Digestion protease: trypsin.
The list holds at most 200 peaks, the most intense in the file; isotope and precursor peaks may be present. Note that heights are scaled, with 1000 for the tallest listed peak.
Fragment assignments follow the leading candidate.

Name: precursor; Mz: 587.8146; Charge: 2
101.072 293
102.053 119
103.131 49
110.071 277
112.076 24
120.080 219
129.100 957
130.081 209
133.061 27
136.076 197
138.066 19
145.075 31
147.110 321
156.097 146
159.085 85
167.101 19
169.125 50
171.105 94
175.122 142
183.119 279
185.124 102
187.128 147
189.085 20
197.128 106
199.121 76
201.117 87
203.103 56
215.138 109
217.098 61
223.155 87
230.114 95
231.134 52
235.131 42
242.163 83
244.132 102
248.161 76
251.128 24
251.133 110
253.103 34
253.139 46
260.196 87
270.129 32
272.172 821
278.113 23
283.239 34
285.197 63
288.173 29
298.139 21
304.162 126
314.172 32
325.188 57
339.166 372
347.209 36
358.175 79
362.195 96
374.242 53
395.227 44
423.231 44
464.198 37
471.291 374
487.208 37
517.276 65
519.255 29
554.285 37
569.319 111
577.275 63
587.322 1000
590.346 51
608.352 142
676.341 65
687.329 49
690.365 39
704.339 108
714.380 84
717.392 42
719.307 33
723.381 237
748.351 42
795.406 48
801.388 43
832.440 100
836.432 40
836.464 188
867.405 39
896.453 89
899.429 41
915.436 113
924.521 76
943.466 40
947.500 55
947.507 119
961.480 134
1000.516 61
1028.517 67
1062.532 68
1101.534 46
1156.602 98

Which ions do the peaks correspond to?
imm. Q at 101.072; imm. H at 110.071; y_1 at 147.110; y_2 at 260.196; internal-PNL at 325.188; b_3 at 339.166; y_6^2+ at 362.195; y_3 at 374.242; y_4 at 471.291; y_5 at 608.352; a_6 at 676.341; b_6 at 704.339; y_6 at 723.381; b_7 at 801.388; y_7 at 836.464; b_8 at 915.436; y_8-17 at 947.500; a_9 at 1000.516; b_9 at 1028.517

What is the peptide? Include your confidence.
1. (-17.03)-QVQIDHPNLK [confident, 99%]

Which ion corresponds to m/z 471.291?
m/z 471.291 is identified as y_4, representing the last 4 residues (PNLK), charge 1+.

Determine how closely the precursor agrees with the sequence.
The error is +0.4 ppm relative to the theoretical m/z of 587.8144.

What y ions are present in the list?
y1, y2, y3, y4, y5, y6 and y7.